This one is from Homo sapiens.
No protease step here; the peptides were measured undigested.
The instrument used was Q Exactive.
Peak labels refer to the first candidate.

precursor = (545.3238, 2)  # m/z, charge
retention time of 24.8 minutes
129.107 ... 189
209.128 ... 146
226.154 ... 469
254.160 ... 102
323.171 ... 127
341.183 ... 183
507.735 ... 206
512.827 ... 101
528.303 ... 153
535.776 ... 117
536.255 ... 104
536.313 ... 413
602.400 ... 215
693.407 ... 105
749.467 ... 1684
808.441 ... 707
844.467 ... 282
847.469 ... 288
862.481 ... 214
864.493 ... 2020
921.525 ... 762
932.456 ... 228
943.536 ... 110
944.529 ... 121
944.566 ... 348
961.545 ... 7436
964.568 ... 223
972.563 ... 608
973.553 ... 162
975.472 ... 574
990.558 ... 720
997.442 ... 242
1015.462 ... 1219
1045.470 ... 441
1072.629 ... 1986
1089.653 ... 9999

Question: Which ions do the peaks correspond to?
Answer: 602.400 y5; 749.467 y6; 864.493 y7; 961.545 y8; 226.154 b2; 341.183 b3; 972.563 b8; 847.469 y7-NH3; 943.536 y8-H2O; 944.529 y8-NH3; 209.128 b2-NH3; 323.171 b3-H2O; 944.566 a8; 536.313 parent-H2O^2+

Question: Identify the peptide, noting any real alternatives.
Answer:
- KPDFKRSIV - confident